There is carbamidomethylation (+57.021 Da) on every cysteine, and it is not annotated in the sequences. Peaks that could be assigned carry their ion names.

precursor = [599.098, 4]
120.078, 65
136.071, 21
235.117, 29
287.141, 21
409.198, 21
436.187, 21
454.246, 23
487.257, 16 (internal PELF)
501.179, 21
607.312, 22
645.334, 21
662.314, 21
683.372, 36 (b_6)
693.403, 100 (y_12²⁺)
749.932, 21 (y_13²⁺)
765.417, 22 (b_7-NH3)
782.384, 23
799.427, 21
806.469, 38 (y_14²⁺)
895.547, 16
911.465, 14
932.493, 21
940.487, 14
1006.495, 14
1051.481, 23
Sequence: QALQEIVILPSLRPELFTGLR
Confidence: about even
Neutral mass: 2392.363 Da

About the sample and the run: This sample is of Homo sapiens origin. Recorded for this sample: strain: 585A1 induced pluripotent stem cell line; material: cells. The enzyme used for digestion was trypsin. What were the spectra measured on? TripleTOF 5600.